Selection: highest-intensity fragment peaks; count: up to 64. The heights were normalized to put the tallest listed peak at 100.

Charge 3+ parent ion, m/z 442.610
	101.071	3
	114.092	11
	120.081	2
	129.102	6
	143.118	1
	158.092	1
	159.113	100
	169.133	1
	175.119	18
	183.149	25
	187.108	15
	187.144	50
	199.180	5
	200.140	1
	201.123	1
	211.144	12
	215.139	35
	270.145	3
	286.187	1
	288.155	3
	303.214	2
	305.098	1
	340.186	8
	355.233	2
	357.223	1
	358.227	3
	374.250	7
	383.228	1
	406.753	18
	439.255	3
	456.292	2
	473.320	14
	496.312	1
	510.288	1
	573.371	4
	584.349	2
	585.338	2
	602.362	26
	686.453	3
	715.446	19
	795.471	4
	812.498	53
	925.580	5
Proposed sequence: SVTLIPLEVAKR [99%]
Chemical formula: C60H108N16O17; Calculated mass: 1324.8078 Da; Intensity explained: 92%; Backbone bonds with an ion: 10 of 11; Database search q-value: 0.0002; Measured neutral mass: 1324.808 Da; Order taken from the database: S1-V2
Marked peaks: 158.092 is y1-NH3+; 159.113 is a2+; 175.119 is y1+; 183.149 is IP-CO internal; 187.108 is b2+; 187.144 is TL-CO internal; 200.140 is AK internal; 201.123 is VT internal; 211.144 is IP internal; 215.139 is TL internal; 270.145 is b3-H2O+; 286.187 is y2-NH3+; 288.155 is b3+; 303.214 is y2+; 340.186 is PLE internal; 357.223 is y3-NH3+; 358.227 is y6++; 374.250 is y3+; 383.228 is b4-H2O+; 406.753 is y7++; 439.255 is PLEV internal; 456.292 is y4-NH3+; 473.320 is y4+; 496.312 is b5-H2O+; 510.288 is PLEVA internal; 584.349 is y5-H2O+; 585.338 is y5-NH3+; 602.362 is y5+; 715.446 is y6+; 795.471 is y7-NH3+; 812.498 is y7+; 925.580 is y8+

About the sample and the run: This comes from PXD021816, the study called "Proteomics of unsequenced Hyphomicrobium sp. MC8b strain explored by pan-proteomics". The sample originates from Hyphomicrobium sp. MC8b. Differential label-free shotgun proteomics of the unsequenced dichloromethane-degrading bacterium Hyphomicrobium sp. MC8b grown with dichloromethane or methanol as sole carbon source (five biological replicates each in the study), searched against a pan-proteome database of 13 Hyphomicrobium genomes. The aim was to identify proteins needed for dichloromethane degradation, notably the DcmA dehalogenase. Proteins were subjected to digestion with trypsin. The experiment used Q Exactive HF as its mass spectrometer.